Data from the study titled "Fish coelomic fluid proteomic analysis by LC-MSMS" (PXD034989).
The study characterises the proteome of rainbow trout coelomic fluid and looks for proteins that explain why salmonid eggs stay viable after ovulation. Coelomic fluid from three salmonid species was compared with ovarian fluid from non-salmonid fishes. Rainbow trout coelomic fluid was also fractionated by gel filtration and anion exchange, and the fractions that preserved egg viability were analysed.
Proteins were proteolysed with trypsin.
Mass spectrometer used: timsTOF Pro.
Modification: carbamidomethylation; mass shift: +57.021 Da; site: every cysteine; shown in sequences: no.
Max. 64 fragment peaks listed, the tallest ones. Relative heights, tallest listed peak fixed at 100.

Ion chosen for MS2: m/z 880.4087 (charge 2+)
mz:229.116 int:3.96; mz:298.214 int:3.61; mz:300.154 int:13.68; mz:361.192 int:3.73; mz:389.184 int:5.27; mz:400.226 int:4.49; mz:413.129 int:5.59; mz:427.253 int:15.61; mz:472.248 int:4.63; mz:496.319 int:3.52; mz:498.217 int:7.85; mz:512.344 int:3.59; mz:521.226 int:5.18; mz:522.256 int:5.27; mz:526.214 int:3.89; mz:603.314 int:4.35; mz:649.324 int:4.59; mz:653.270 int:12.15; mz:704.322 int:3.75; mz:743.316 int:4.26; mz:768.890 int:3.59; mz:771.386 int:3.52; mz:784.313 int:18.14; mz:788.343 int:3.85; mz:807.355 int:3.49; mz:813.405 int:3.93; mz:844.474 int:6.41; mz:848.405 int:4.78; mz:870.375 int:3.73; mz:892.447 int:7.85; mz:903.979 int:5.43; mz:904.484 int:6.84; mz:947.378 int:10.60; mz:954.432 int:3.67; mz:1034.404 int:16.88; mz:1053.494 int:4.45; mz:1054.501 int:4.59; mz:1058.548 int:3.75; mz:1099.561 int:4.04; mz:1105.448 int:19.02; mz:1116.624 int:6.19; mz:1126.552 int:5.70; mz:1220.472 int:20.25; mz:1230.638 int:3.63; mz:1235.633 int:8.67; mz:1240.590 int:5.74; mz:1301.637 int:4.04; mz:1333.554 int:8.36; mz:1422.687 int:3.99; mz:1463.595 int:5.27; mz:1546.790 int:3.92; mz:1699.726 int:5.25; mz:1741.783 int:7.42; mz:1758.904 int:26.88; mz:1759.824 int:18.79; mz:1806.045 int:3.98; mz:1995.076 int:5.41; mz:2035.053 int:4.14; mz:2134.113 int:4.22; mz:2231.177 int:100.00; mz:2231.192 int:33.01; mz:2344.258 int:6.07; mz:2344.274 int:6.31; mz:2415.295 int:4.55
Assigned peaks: 653.270 [y5], 784.313 [y6], 947.378 [y7], 1034.404 [y8], 1105.448 [y9], 1220.472 [y10], 1333.554 [y11], 788.343 [y13^2], 298.214 [b3], 427.253 [b4], 300.154 [LDA internal]
ID: ALLELDASYMMEMSR [0.99]
Formula: C74H122N18O25S3
Precursor mass error: +2.1 ppm
Explained intensity: 25%
Neutral mass: 1758.803 Da